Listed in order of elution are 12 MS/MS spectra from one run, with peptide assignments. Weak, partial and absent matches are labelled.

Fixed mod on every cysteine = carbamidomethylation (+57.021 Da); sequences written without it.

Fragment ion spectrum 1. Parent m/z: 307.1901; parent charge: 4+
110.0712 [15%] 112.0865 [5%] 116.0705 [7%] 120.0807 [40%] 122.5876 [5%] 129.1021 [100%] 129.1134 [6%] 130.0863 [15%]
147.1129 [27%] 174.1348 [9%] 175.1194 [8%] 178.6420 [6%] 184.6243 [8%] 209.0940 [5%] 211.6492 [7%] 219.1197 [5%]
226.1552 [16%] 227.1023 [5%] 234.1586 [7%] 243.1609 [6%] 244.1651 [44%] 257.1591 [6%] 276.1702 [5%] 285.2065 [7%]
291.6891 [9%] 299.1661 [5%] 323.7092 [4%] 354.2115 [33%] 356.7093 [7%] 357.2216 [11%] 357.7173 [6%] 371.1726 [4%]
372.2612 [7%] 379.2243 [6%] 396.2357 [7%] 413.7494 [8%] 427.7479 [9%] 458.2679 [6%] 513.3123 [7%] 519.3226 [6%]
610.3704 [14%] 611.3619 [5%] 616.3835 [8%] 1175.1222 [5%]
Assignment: RKVEPPFKPK
Conf.: 99%
Marked peaks: 147.1129 is y_1, 244.1651 is y_2, 122.5876 is y_2(2+), 372.2612 is y_3, 519.3226 is y_4, 616.3835 is y_5, 357.2216 is y_6(2+), 285.2065 is b_2, 513.3123 is b_4, 257.1591 is b_4(2+), 610.3704 is b_5, 354.2115 is b_6(2+), 427.7479 is b_7(2+), 129.1021 is y_1-18, 130.0863 is y_1-17, 226.1552 is y_2-18, 129.1134 is a_1, 209.0940 is int EP-18, 227.1023 is int EP, 276.1702 is int FK, 112.0865 is imm R-17, 120.0807 is imm F

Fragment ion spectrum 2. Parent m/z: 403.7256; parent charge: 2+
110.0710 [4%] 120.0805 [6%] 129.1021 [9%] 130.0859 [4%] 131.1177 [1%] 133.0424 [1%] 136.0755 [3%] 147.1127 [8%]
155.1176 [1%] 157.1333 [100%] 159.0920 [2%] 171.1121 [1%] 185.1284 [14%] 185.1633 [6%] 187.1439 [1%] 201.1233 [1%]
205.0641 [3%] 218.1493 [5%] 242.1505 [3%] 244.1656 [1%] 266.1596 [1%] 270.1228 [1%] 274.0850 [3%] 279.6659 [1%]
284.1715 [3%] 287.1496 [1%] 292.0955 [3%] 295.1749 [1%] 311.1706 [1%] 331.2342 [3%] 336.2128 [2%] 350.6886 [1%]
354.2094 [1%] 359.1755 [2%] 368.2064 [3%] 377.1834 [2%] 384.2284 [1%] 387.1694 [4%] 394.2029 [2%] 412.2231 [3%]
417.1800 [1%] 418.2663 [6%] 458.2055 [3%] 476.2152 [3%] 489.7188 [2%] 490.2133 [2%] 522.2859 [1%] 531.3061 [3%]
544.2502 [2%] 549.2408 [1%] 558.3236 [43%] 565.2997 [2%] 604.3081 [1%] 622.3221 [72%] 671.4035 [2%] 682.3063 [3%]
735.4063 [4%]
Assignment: AIGM(+15.99)SLAK
Conf.: 99%
Marked peaks: 147.1127 is y_1, 218.1493 is y_2, 331.2342 is y_3, 418.2663 is y_4, 565.2997 is y_5, 622.3221 is y_6, 735.4063 is y_7, 368.2064 is y_7(2+), 185.1284 is b_2, 242.1505 is b_3, 476.2152 is b_5, 129.1021 is y_1-18, 130.0859 is y_1-17, 201.1233 is y_2-17, 558.3236 is y_6-64, 604.3081 is y_6-18, 671.4035 is y_7-64, 458.2055 is b_5-18, 157.1333 is a_2, 171.1121 is int IG, 205.0641 is int GM(+15.99), 274.0850 is int GM(+15.99)S-18, 292.0955 is int GM(+15.99)S

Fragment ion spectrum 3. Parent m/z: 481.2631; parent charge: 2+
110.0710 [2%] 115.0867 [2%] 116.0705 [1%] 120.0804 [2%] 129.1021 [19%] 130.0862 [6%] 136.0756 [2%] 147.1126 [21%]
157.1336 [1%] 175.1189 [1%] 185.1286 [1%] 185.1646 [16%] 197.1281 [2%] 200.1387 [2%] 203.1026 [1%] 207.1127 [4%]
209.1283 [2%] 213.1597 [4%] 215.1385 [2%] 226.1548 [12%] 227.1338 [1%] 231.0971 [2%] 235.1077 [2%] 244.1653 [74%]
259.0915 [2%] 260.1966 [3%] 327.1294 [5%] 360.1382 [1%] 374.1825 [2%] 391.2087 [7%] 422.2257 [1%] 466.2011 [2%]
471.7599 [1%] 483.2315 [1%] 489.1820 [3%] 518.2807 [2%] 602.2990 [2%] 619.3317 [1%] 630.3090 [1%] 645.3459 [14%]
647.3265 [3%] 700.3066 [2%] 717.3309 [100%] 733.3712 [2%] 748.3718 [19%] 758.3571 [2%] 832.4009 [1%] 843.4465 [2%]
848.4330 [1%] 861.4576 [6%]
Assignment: KLEEEVSK
Conf.: 50%
Marked peaks: 147.1126 is y_1, 129.1021 is y_1-18, 130.0862 is y_1-17

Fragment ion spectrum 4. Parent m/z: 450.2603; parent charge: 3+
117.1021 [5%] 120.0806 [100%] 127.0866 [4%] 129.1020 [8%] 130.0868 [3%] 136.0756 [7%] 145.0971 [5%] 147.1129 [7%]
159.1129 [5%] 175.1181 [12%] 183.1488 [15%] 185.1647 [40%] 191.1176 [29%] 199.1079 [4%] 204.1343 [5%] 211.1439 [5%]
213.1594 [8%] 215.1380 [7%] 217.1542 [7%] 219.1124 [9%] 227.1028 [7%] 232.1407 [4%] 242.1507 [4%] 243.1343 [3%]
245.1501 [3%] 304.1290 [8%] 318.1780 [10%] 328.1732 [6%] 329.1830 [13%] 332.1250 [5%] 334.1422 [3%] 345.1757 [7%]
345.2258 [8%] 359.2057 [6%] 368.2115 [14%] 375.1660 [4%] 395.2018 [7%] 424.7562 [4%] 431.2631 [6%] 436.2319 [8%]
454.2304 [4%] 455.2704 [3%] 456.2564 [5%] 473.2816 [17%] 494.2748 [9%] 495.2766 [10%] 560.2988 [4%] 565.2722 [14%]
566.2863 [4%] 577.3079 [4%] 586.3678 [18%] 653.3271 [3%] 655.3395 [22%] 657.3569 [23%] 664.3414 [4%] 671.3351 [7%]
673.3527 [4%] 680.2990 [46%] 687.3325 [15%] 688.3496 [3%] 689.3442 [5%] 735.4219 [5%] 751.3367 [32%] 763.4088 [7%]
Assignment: RKYESVLQLGR
Conf.: 90%
Marked peaks: 175.1181 is y_1, 232.1407 is y_2, 345.2258 is y_3, 473.2816 is y_4, 586.3678 is y_5, 577.3079 is b_4, 664.3414 is b_5, 763.4088 is b_6, 455.2704 is y_4-18, 456.2564 is y_4-17, 136.0756 is imm Y
Apparently also in the isolation window: FADEFNR [z=2] - 219.1124 is b_2, 334.1422 is b_3, 436.2319 is y_3, 565.2722 is y_4, 680.2990 is y_5, 751.3367 is y_6

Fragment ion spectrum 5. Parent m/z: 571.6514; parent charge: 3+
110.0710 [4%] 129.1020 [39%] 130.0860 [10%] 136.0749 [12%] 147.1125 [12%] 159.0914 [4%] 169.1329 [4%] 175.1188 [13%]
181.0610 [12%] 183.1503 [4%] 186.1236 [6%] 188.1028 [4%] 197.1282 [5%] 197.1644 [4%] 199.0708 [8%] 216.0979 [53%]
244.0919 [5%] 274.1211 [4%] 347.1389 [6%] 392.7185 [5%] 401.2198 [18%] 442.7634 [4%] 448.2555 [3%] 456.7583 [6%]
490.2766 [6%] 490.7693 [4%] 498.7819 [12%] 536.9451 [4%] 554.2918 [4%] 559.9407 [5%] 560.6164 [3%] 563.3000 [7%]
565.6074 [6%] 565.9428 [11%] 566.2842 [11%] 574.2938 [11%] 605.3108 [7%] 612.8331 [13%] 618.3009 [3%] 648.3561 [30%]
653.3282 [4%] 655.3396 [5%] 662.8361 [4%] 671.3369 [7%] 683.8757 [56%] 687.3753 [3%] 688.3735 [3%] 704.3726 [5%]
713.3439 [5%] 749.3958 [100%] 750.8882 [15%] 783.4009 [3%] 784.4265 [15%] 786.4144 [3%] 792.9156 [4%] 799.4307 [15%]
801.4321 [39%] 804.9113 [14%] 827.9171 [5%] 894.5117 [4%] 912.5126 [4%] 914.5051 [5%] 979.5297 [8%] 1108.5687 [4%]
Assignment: KIDQEGKIPVDTLEK
Conf.: 99%
Marked peaks: 147.1125 is y_1, 605.3108 is y_5, 704.3726 is y_6, 801.4321 is y_7, 401.2198 is y_7(2+), 914.5051 is y_8, 792.9156 is y_14(2+), 671.3369 is b_6, 799.4307 is b_7, 912.5126 is b_8, 456.7583 is b_8(2+), 129.1020 is y_1-18, 130.0860 is y_1-17, 653.3282 is b_6-18, 894.5117 is b_8-18

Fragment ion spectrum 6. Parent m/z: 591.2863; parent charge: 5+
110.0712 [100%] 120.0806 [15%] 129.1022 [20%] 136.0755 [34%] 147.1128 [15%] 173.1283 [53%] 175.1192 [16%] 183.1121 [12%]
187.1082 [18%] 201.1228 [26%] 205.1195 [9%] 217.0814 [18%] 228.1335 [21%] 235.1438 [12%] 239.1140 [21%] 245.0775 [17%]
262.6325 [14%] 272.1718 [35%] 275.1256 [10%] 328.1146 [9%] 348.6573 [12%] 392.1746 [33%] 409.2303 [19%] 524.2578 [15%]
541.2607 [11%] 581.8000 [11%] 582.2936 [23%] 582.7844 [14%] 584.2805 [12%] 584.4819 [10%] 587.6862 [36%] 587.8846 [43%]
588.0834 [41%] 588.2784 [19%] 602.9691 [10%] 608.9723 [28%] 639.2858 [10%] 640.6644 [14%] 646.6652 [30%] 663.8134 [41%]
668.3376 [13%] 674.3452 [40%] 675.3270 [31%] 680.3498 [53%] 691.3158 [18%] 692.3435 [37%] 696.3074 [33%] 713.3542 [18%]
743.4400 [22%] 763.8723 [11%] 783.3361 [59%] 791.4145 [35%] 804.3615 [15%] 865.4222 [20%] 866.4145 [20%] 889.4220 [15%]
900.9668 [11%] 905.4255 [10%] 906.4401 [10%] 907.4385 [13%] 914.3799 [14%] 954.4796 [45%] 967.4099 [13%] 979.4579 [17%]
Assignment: HTVDQTRPGAFERETVITMSGDDHPR
Conf.: 90%
Marked peaks: 175.1192 is y_1, 272.1718 is y_2, 409.2303 is y_3, 205.1195 is y_3(2+), 524.2578 is y_4, 262.6325 is y_4(2+), 639.2858 is y_5, 696.3074 is y_6, 348.6573 is y_6(2+), 783.3361 is y_7, 392.1746 is y_7(2+), 914.3799 is y_8, 239.1140 is b_2, 608.9723 is b_16(3+), 646.6652 is b_17(3+), 680.3498 is b_18(3+), 587.6862 is precursor-18(5+), 587.8846 is precursor-17(5+), 173.1283 is int TV-28, 183.1121 is int TV-18, 201.1228 is int TV, 110.0712 is imm H, 120.0806 is imm F, 588.0834 is precursor-17(5+) 13C, 588.2784 is precursor-17(5+) 13C2

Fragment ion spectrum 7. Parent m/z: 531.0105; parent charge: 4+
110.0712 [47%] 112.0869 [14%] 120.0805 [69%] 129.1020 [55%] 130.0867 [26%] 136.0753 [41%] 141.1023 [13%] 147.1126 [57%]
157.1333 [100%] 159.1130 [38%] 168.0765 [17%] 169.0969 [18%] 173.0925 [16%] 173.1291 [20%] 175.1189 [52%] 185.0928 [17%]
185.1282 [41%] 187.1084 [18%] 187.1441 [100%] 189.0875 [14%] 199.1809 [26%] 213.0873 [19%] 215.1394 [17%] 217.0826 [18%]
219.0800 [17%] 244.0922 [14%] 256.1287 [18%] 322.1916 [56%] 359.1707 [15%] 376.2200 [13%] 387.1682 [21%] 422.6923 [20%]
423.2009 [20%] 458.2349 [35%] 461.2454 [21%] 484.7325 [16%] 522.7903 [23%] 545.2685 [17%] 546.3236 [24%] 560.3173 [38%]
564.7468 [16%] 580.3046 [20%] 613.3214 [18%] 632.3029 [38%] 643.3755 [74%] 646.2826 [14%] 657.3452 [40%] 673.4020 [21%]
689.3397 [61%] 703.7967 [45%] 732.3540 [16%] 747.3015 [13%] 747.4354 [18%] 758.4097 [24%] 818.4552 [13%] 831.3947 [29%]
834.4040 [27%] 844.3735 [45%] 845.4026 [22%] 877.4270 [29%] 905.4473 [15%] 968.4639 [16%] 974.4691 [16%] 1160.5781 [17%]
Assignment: ALRTDYNASVSVPDSSGPER
Conf.: 90%
Marked peaks: 175.1189 is y_1, 458.2349 is y_4, 545.2685 is y_5, 632.3029 is y_6, 844.3735 is y_8, 422.6923 is y_8(2+), 185.1282 is b_2, 834.4040 is b_7, 905.4473 is b_8, 974.4691 is b_9-18, 1160.5781 is b_11-18, 157.1333 is a_2, 112.0869 is imm R-17, 136.0753 is imm Y

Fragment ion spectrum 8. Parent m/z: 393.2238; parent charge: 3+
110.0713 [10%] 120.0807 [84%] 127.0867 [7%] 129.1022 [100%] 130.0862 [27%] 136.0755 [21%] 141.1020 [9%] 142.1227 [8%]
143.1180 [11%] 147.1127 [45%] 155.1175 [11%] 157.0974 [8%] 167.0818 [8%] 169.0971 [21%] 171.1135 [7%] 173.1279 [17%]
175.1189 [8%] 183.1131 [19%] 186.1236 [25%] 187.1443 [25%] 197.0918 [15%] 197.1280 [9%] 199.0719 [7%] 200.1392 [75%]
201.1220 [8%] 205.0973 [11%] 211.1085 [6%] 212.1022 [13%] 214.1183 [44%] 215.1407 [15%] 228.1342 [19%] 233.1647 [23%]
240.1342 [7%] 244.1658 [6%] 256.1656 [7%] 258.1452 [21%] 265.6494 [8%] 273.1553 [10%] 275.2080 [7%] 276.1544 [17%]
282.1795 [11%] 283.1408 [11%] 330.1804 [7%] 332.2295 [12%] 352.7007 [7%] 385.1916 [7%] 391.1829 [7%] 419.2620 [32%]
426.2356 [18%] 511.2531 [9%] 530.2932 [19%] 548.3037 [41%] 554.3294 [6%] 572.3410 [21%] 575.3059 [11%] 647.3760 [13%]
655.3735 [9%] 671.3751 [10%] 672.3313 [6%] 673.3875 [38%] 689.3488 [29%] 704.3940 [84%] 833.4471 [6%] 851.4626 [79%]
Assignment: VNIFGVESGKK
Conf.: 99%
Marked peaks: 147.1127 is y_1, 275.2080 is y_2, 332.2295 is y_3, 419.2620 is y_4, 548.3037 is y_5, 647.3760 is y_6, 704.3940 is y_7, 352.7007 is y_7(2+), 851.4626 is y_8, 426.2356 is y_8(2+), 214.1183 is b_2, 129.1022 is y_1-18, 130.0862 is y_1-17, 530.2932 is y_5-18, 265.6494 is y_5-18(2+), 833.4471 is y_8-18, 197.0918 is b_2-17, 186.1236 is a_2, 157.0974 is int GV, 200.1392 is int NI-28, 205.0973 is int FG, 228.1342 is int NI, 273.1553 is int SGK, 120.0807 is imm F

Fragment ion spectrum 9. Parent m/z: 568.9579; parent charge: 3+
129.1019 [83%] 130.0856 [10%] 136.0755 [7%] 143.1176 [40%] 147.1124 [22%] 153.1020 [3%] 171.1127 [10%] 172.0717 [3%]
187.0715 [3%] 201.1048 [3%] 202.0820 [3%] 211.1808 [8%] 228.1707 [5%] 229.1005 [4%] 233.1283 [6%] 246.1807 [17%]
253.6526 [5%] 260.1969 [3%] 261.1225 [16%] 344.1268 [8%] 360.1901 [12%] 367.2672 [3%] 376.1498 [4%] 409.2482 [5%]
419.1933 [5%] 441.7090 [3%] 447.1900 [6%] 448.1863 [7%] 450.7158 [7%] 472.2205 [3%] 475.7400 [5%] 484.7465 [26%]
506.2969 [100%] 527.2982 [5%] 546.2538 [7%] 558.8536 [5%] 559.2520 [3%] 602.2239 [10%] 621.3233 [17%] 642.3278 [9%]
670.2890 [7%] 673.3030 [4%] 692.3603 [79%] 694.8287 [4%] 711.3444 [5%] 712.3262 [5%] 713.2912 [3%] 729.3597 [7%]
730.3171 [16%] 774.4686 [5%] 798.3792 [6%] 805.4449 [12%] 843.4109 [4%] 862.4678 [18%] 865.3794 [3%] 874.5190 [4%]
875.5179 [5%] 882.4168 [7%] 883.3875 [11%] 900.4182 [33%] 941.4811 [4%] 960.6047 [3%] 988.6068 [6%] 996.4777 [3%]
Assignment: GLKPMDSNGLADPYVK
Conf.: 99%
Marked peaks: 147.1124 is y_1, 246.1807 is y_2, 409.2482 is y_3, 506.2969 is y_4, 253.6526 is y_4(2+), 621.3233 is y_5, 692.3603 is y_6, 805.4449 is y_7, 862.4678 is y_8, 171.1127 is b_2, 527.2982 is b_5, 642.3278 is b_6, 729.3597 is b_7, 900.4182 is b_9, 450.7158 is b_9(2+), 129.1019 is y_1-18, 130.0856 is y_1-17, 228.1707 is y_2-18, 694.8287 is y_13-18(2+), 153.1020 is b_2-18, 711.3444 is b_7-18, 712.3262 is b_7-17, 882.4168 is b_9-18, 441.7090 is b_9-18(2+), 996.4777 is b_10-17, 143.1176 is a_2, 172.0717 is int NG, 187.0715 is int AD, 201.1048 is int PM-28, 202.0820 is int SN, 229.1005 is int PM, 233.1283 is int PY-28, 261.1225 is int PY, 344.1268 is int PMD, 360.1901 is int PYV, 376.1498 is int DPY, 447.1900 is int ADPY, 472.2205 is int KPMD, 602.2239 is int PMDSNG, 136.0755 is imm Y

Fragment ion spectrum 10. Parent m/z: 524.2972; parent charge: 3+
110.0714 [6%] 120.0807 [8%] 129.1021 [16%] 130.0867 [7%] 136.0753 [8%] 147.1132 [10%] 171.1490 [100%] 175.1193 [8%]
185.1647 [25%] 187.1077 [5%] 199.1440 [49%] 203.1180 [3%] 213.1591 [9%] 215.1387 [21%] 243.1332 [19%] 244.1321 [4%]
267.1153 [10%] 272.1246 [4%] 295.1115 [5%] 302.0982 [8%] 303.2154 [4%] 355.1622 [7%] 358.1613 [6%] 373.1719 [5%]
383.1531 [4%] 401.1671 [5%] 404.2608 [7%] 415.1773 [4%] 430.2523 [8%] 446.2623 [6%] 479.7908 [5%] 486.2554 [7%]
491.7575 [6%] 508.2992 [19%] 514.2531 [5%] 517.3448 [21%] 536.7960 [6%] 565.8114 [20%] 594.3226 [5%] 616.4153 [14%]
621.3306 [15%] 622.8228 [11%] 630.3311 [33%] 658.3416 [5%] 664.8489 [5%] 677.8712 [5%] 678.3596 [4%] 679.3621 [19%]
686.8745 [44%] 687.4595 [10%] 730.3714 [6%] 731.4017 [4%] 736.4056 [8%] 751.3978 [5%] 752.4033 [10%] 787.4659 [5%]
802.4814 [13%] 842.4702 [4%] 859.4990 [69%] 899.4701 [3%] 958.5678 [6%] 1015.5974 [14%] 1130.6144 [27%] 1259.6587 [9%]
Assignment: VVIEDGVGDAVLTRK
Conf.: 99%
Marked peaks: 147.1132 is y_1, 303.2154 is y_2, 404.2608 is y_3, 517.3448 is y_4, 616.4153 is y_5, 687.4595 is y_6, 802.4814 is y_7, 859.4990 is y_8, 430.2523 is y_8(2+), 958.5678 is y_9, 479.7908 is y_9(2+), 1015.5974 is y_10, 508.2992 is y_10(2+), 1130.6144 is y_11, 565.8114 is y_11(2+), 1259.6587 is y_12, 630.3311 is y_12(2+), 686.8745 is y_13(2+), 736.4056 is y_14(2+), 199.1440 is b_2, 129.1021 is y_1-18, 130.0867 is y_1-17, 842.4702 is y_8-17, 621.3306 is y_12-18(2+), 677.8712 is y_13-18(2+), 678.3596 is y_13-17(2+), 751.3978 is b_8-18, 171.1490 is a_2, 185.1647 is int VI-28, 213.1591 is int VI, 215.1387 is int LT, 243.1332 is int IE, 272.1246 is int DGV, 302.0982 is int EDG, 358.1613 is int IED, 401.1671 is int EDGV

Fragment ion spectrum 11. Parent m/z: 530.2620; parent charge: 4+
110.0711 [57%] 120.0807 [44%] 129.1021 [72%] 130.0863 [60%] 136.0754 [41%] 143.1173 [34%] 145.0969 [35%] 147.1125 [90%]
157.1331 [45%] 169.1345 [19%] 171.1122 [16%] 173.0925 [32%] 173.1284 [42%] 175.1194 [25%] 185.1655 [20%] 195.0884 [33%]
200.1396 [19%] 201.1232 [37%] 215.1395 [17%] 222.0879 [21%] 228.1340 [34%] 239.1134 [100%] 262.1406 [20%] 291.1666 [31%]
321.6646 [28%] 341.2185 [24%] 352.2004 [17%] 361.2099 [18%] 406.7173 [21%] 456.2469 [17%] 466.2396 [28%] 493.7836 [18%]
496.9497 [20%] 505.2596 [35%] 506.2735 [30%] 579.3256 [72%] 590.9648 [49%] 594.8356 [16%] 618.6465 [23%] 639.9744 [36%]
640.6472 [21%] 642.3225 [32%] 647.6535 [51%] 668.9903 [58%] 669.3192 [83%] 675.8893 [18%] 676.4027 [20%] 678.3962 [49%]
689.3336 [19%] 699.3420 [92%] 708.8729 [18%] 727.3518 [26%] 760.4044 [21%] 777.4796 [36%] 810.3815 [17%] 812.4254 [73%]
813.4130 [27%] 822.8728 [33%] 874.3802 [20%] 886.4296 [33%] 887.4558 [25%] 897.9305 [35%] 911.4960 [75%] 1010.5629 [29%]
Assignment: LSM(+15.99)WDRPDDLIGRADVDK
Conf.: 90%
Marked peaks: 147.1125 is y_1, 262.1406 is y_2, 361.2099 is y_3, 760.4044 is y_7, 493.7836 is y_9(2+), 590.9648 is y_15(3+), 639.9744 is y_16(3+), 668.9903 is y_17(3+), 201.1232 is b_2, 129.1021 is y_1-18, 130.0863 is y_1-17, 699.3420 is b_12-18(2+), 173.1284 is a_2, 669.3192 is y_17(3+) 13C

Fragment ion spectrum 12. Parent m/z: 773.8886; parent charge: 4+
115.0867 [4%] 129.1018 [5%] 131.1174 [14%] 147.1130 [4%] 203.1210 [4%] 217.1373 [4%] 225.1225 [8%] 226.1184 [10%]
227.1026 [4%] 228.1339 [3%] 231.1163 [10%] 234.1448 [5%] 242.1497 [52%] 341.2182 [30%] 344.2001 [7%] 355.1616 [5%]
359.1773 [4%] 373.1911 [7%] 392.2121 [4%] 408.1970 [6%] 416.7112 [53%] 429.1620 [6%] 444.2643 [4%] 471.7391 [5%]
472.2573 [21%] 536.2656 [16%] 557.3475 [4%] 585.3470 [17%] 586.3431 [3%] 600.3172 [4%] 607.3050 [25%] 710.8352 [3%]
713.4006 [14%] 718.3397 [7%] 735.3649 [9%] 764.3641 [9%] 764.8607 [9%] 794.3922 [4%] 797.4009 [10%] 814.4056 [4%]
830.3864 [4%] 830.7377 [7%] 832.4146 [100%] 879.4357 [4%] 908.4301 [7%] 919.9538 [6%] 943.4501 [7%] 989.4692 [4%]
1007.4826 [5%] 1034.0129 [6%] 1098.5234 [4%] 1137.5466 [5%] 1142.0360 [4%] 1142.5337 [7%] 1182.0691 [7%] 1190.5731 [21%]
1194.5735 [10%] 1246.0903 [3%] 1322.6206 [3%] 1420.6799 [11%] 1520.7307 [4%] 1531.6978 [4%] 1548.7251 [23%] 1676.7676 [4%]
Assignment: LQVMIQPSEDIVRPENGPEQPQAGSSASK
Conf.: 99%
Marked peaks: 147.1130 is y_1, 234.1448 is y_2, 392.2121 is y_4, 536.2656 is y_6, 607.3050 is y_7, 735.3649 is y_8, 832.4146 is y_9, 416.7112 is y_9(2+), 919.9538 is y_18(2+), 1034.0129 is y_20(2+), 1098.5234 is y_21(2+), 1142.0360 is y_22(2+), 1190.5731 is y_23(2+), 242.1497 is b_2, 341.2182 is b_3, 472.2573 is b_4, 585.3470 is b_5, 713.4006 is b_6, 129.1018 is y_1-18, 718.3397 is y_8-17, 359.1773 is y_8-18(2+), 814.4056 is y_9-18, 408.1970 is y_9-17(2+), 943.4501 is y_10-17, 471.7391 is y_10-18(2+), 1182.0691 is y_23-17(2+), 1246.0903 is y_24-17(2+), 225.1225 is b_2-17, 444.2643 is a_4, 557.3475 is a_5, 203.1210 is int VM-28, 226.1184 is int QP, 227.1026 is int PE, 228.1339 is int QV, 231.1163 is int VM, 344.2001 is int VMI, 355.1616 is int PEQ, 373.1911 is int MIQ, 429.1620 is int PSED, 1142.5337 is y_22(2+) 13C

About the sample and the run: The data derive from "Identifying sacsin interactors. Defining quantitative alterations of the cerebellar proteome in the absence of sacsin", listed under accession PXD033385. Organisms in this study: Homo sapiens and Mus musculus. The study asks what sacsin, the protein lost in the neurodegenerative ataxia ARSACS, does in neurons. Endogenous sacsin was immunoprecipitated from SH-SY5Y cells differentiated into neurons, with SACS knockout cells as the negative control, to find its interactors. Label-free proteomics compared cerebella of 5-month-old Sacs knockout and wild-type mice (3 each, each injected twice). Experimental condition: strain: C57BL/6; material: cerebellum; genotype: Sacs knockout; extract: whole tissue lysate (8 M urea); method: Orbitrap Exploris 480. Protease for the digest: trypsin. Fragmentation was done with HCD.